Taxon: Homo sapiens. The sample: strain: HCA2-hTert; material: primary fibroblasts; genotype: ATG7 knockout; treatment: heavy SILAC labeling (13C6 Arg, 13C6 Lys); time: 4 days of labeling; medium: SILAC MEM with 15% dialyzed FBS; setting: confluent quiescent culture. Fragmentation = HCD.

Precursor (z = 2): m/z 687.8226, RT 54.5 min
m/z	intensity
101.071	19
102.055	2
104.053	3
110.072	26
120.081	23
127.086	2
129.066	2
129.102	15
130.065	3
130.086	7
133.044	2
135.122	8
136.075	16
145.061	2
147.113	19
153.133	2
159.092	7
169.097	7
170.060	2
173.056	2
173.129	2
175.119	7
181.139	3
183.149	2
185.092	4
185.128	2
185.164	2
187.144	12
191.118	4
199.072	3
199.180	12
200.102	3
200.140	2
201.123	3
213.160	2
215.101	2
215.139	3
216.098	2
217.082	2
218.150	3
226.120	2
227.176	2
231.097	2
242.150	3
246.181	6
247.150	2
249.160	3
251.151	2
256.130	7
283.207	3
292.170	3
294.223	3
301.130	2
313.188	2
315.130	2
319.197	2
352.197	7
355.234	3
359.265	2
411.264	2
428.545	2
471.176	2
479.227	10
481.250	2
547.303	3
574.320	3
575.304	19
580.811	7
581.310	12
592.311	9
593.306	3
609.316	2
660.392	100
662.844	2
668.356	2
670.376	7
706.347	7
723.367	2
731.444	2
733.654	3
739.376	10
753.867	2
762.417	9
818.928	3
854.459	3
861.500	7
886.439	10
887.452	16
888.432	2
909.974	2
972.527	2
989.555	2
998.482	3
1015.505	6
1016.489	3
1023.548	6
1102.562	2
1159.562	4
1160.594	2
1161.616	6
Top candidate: TNGSQ[+0.9840]FFIC[+57.0215]TAK
Confidence: possible, 50%
Not ruled out: TN[+0.9840]GSQFFIC[+57.0215]TAK (possible, 45%)
The fragments leave the site open.
Peak assignments, taking the likeliest candidate: 120.081 immonium F; 129.102 y1-H2O; 130.086 y1-NH3; 133.044 immonium C(cam); 147.113 y1; 199.072 b2-NH3; 200.140 y2-H2O; 201.123 y2-NH3; 216.098 b2; 218.150 y2; 319.197 y3; 479.227 y4; 592.311 y5; 739.376 y6